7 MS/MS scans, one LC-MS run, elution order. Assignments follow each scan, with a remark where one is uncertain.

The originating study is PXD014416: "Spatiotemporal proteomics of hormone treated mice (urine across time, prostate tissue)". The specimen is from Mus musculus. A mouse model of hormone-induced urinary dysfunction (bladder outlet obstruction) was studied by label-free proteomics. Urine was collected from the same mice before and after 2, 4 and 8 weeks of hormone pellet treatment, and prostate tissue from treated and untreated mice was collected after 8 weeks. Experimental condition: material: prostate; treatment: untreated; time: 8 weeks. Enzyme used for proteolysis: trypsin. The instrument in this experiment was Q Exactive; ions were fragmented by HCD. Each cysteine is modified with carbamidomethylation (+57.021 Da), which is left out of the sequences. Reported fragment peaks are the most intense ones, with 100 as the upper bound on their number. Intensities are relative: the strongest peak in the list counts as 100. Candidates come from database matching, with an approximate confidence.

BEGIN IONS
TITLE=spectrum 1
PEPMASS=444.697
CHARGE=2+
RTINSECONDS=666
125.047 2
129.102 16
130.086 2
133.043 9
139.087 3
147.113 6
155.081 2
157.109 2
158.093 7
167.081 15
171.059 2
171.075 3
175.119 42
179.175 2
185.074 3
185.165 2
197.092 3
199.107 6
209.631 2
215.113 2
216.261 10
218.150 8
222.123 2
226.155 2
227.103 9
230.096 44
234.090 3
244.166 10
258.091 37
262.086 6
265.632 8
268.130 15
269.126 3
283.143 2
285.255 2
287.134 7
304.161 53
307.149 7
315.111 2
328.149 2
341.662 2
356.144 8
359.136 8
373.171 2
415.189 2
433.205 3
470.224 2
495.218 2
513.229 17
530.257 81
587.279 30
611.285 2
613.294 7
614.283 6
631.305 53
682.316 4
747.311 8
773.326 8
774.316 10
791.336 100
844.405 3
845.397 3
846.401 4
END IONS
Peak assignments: 175.119 -> y1+ +R, 304.161 -> y2+ +E, 433.205 -> y3+ +E, 530.257 -> y4+ +P, 265.632 -> y4++, 631.305 -> y5+ +T, 791.336 -> y6+ +C, 258.091 -> b2+ +PC, 359.136 -> b3+ +T, 157.109 -> y1-H2O+, 158.093 -> y1-NH3+, 287.134 -> y2-NH3+, 415.189 -> y3-H2O+, 513.229 -> y4-NH3+, 613.294 -> y5-H2O+, 614.283 -> y5-NH3+, 307.149 -> y5-H2O++, 773.326 -> y6-H2O+, 774.316 -> y6-NH3+, 230.096 -> a2+, 199.107 -> int(TP), 227.103 -> int(PE), 234.090 -> int(CT-CO), 262.086 -> int(CT), 328.149 -> int(TPE), 356.144 -> int(PEE), 133.043 -> immonium C(cam)
Proposed sequence: PCTPEER (0.99)
Matched intensity: 75%
Protein: Mucin-2 (Fcgbpl1, E9PVG8)
Residues: 1830-1836
Protein's organism: Mus musculus

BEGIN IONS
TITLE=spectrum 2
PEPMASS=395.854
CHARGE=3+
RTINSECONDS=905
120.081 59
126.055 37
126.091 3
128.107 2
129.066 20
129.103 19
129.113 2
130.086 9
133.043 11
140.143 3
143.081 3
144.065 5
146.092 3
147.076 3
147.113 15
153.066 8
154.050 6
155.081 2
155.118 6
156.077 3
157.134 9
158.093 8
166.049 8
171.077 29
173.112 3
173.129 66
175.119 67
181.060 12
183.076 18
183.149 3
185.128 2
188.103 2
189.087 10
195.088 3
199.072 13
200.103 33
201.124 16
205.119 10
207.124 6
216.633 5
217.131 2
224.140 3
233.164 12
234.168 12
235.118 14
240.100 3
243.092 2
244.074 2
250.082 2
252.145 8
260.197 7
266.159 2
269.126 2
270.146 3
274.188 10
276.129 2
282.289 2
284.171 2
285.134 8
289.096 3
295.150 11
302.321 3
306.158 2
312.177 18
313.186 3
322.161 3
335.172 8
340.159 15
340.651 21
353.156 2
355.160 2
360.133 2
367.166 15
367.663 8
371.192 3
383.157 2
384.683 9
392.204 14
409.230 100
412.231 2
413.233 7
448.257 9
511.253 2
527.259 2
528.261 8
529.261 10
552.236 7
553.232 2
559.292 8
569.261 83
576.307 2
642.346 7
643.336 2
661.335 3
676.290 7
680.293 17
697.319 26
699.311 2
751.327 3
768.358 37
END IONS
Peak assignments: 175.119 -> y1+ +R, 312.177 -> y2+ +H, 409.230 -> y3+ +P, 205.119 -> y3++, 569.261 -> y4+ +C, 285.134 -> y4++, 697.319 -> y5+ +Q, 768.358 -> y6+ +A, 384.683 -> y6++, 528.261 -> y9++ +SSL, 158.093 -> y1-NH3+, 295.150 -> y2-NH3+, 392.204 -> y3-NH3+, 552.236 -> y4-NH3+, 680.293 -> y5-NH3+, 340.651 -> y5-NH3++, 751.327 -> y6-NH3+, 199.072 -> b2-H2O+, 189.087 -> a2+, 157.134 -> int(LA-CO), 173.129 -> int(SL-CO), 185.128 -> int(LA), 200.103 -> int(AQ), 201.124 -> int(SL), 207.124 -> int(PH-CO), 235.118 -> int(PH), 289.096 -> int(QC), 313.186 -> int(LAQ), 360.133 -> int(AQC), 129.113 -> immonium R, 133.043 -> immonium C(cam)
Proposed sequence: ESSLAQCPHR at M+1 (0.99)
Matched intensity: 56%
Protein: Scavenger receptor cysteine-rich domain-containing protein DMBT1 (Cdcp3, A0A1L1SUH6)
Residues: 1689-1698
Protein's organism: Mus musculus

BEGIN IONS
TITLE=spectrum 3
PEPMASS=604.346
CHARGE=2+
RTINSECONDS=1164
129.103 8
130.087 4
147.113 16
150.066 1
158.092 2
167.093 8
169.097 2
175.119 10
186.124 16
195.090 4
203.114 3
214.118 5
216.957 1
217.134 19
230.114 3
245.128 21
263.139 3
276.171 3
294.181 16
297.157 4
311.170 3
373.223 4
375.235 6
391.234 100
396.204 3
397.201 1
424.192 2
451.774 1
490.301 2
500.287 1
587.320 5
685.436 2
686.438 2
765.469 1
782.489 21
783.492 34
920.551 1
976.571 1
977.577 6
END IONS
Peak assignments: 175.119 -> y1+ +R, 685.436 -> y6+, 782.489 -> y7+ +P, 976.571 -> y9+ +GH, 230.114 -> b2+ +TQ, 424.192 -> b4+ +GH, 158.092 -> y1-NH3+, 765.469 -> y7-NH3+, 686.438 -> y6+ iso1, 783.492 -> y7+ iso1, 977.577 -> y9+ iso1
Proposed sequence: TQGHPAQVIVR at M+2 (0.75); or something else (0.25)

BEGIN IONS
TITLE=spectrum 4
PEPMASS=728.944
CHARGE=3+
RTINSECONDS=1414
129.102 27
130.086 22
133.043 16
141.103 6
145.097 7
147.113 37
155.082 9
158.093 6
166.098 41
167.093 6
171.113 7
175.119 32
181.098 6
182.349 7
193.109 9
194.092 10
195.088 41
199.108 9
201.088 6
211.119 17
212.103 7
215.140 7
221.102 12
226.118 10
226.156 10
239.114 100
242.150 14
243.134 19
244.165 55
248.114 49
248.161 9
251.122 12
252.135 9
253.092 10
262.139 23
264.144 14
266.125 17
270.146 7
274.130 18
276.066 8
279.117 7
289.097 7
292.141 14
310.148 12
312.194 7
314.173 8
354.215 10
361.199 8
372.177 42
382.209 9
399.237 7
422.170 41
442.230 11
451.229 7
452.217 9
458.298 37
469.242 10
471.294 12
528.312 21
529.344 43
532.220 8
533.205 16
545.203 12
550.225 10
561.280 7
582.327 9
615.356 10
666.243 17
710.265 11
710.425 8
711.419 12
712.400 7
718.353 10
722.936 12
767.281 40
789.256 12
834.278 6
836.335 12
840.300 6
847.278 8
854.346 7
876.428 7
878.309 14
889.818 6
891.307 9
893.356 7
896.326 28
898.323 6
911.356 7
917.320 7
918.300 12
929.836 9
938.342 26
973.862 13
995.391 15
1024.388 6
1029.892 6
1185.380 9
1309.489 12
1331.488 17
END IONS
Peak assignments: 147.113 -> y1+ +K, 262.139 -> y2+ +D, 422.170 -> y3+ +C, 550.225 -> y4+ +Q, 710.265 -> y5+ +C, 767.281 -> y6+ +G, 918.300 -> y7+ +E[Cation:Na], 1331.488 -> y11+, 666.243 -> y11++, 889.818 -> y15++, 938.342 -> y16++ +P, 973.862 -> y17++ +A, 1024.388 -> y18++ +T, 239.114 -> b2+ +HT, 310.148 -> b3+ +A, 854.346 -> b8+, 911.356 -> b9+ +G, 129.102 -> y1-H2O+, 130.086 -> y1-NH3+, 532.220 -> y4-H2O+, 533.205 -> y4-NH3+, 929.836 -> y16-NH3++, 221.102 -> b2-H2O+, 292.141 -> b3-H2O+, 561.280 -> b6-H2O+, 836.335 -> b8-H2O+, 893.356 -> b9-H2O+, 211.119 -> a2+, 722.936 -> precursor-H2O+++, 252.135 -> int(TAP-H2O), 270.146 -> int(TAP), 545.203 -> int(PTACD), 133.043 -> immonium C(cam)
Proposed sequence: HTAPTACDGPCVEGCQCDK with a sodium ion in place of a proton (+21.982 Da) (unlocalised) (0.90)
Protein: Mucin-2 (Fcgbpl1, E9PVG8)
Residues: 1552-1570
Protein's organism: Mus musculus

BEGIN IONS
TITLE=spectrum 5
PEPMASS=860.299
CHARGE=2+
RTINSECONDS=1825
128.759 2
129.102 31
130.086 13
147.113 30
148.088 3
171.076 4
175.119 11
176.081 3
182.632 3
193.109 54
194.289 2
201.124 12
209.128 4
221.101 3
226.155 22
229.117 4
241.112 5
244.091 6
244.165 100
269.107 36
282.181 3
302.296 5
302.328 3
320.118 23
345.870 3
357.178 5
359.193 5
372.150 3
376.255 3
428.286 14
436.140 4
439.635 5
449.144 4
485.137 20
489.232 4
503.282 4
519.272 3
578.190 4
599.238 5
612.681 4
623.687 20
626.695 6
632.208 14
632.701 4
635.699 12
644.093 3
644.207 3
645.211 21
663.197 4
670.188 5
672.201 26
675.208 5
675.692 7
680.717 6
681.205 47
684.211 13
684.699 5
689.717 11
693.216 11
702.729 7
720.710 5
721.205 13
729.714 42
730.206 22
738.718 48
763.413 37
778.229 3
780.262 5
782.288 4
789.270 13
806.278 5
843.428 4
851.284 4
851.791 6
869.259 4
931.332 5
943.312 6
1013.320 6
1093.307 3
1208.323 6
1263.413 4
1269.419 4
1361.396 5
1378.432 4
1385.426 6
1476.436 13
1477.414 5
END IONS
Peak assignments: 147.113 -> y1+ +K, 244.165 -> y2+ +P, 359.193 -> y3+ +D, 789.270 -> y6+ +YND[Cation:Ca], 269.107 -> b2+ +HM, 599.238 -> b5+ +CGL, 1361.396 -> b11+, 681.205 -> b11++, 1476.436 -> b12+ +D, 738.718 -> b12++, 129.102 -> y1-H2O+, 130.086 -> y1-NH3+, 226.155 -> y2-H2O+, 943.312 -> y8-H2O+, 672.201 -> b11-H2O++, 729.714 -> b12-H2O++, 730.206 -> b12-NH3++, 241.112 -> a2+, 851.284 -> precursor-H2O++, 851.791 -> precursor-NH3++
Proposed sequence: HMCGLCGDYNDDPK plus a calcium ion in place of two protons (+37.947 Da), site not determined (0.40); or something else (0.60)

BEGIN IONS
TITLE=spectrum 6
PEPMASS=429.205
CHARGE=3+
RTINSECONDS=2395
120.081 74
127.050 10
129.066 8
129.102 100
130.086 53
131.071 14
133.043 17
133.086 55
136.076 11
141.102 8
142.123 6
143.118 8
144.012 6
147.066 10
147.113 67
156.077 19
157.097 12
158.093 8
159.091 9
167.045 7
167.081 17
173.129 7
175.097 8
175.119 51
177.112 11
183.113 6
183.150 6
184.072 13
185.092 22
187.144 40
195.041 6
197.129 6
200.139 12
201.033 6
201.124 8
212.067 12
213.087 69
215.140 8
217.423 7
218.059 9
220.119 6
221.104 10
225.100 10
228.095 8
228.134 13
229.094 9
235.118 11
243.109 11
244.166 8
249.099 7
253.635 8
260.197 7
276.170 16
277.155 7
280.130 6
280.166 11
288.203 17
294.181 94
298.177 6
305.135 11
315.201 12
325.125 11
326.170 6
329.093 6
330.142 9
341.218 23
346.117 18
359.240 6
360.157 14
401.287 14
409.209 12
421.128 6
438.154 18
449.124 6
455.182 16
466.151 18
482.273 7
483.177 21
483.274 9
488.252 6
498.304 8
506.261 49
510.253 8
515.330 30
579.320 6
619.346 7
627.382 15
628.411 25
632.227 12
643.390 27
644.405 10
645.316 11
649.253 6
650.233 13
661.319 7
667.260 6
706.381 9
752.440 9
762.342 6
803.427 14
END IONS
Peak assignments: 147.113 -> y1+ +K, 294.181 -> y2+ +F, 409.209 -> y3+ +D, 506.261 -> y4+ +P, 253.635 -> y4++, 619.346 -> y5+ +L, 706.381 -> y6+ +S, 803.427 -> y7+ +P, 218.059 -> b2+ +CG, 346.117 -> b3+ +Q, 483.177 -> b4+ +H, 667.260 -> b6+ +PS, 129.102 -> y1-H2O+, 130.086 -> y1-NH3+, 276.170 -> y2-H2O+, 277.155 -> y2-NH3+, 488.252 -> y4-H2O+, 329.093 -> b3-NH3+, 466.151 -> b4-NH3+, 649.253 -> b6-H2O+, 650.233 -> b6-NH3+, 325.125 -> b6-H2O++, 762.342 -> b7-H2O+, 133.043 -> a1+, 455.182 -> a4+, 280.166 -> int(PSL-H2O), 298.177 -> int(PSL), 326.170 -> int(LPD), 360.157 -> int(PDF), 510.253 -> int(PSLPD), 120.081 -> immonium F
Proposed sequence: CGQHPSLPDFK (0.99)
Matched intensity: 44%
Protein: Mucin-2 (Fcgbpl1, E9PVG8)
Residues: 478-488
Protein's organism: Mus musculus

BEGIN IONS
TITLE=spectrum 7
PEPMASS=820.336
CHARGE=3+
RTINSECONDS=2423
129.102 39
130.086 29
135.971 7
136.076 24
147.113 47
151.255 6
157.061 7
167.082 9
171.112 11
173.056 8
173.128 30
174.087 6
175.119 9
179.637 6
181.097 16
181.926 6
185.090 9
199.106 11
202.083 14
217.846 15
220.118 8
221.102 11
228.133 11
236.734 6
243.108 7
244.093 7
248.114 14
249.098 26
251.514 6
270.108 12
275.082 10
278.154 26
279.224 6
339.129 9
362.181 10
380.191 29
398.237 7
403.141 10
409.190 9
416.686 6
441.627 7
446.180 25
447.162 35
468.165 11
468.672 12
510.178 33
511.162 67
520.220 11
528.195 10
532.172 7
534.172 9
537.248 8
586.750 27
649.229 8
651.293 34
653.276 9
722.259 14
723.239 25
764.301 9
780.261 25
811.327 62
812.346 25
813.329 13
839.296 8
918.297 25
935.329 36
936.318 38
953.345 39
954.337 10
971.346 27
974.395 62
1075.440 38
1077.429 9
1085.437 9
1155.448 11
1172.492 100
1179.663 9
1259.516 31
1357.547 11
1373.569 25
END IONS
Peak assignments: 147.113 -> y1+ +K, 278.154 -> y2+ +M, 409.190 -> y3+ +M, 537.248 -> y4+ +Q, 651.293 -> y5+ +N, 811.327 -> y6+ +C, 974.395 -> y7+ +Y, 1075.440 -> y8+ +T, 1172.492 -> y9+ +P, 586.750 -> y9++, 1259.516 -> y10+ +S, 1373.569 -> y11+ +N, 528.195 -> b4+, 971.346 -> b9+, 129.102 -> y1-H2O+, 130.086 -> y1-NH3+, 520.220 -> y4-NH3+, 1155.448 -> y9-NH3+, 248.114 -> b2-H2O+, 249.098 -> b2-NH3+, 510.178 -> b4-H2O+, 511.162 -> b4-NH3+, 722.259 -> b6-H2O+, 723.239 -> b6-NH3+, 780.261 -> b7-NH3+, 953.345 -> b9-H2O+, 954.337 -> b9-NH3+, 167.082 -> int(SP-H2O), 171.112 -> int(PT-CO), 173.056 -> int(DG), 174.087 -> int(NS-CO), 181.097 -> int(PT-H2O), 185.090 -> int(SP), 199.106 -> int(PT), 202.083 -> int(NS), 228.133 -> int(IN), 243.108 -> int(NQ), 270.108 -> int(PDG), 275.082 -> int(CN), 403.141 -> int(CNQ), 764.301 -> int(PTYCNQ), 136.076 -> immonium Y
Proposed sequence: QHM[Oxidation]DPDGSSINSPTYCNQMMK at M+2 (0.98)
Matched intensity: 67%